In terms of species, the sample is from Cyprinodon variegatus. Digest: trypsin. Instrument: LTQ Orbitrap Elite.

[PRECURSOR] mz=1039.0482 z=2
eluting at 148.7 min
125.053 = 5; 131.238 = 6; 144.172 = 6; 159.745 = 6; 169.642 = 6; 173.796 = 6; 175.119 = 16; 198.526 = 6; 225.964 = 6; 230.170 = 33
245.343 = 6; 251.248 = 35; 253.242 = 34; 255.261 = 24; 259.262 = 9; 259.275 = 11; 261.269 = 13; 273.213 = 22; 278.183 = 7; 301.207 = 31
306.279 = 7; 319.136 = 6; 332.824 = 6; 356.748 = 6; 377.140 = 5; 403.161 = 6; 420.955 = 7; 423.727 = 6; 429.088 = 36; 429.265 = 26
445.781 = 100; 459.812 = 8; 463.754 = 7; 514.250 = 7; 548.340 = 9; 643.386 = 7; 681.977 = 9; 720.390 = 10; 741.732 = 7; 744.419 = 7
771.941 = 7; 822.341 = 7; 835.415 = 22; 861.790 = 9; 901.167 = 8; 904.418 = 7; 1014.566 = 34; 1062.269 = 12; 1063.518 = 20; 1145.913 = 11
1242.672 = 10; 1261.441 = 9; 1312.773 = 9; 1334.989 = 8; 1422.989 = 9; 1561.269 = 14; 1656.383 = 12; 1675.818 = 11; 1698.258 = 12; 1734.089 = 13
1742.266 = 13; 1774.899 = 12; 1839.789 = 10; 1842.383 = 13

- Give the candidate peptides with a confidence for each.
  {"[TMT6plex]-AQFGSDLDAATQQLLNR": "near certain, 99%"}

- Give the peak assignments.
  175.119 = y1, 230.170 = intact tag, 273.213 = a1, 301.207 = b1, 429.265 = b2, 463.754 = y8-NH3 2+, 548.340 = a3, 643.386 = y5, 720.390 = b5, 835.415 = b6, 1014.566 = y9, 1063.518 = b8, 1242.672 = y11, 1675.818 = b14

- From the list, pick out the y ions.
  y1, y5, y9 and y11.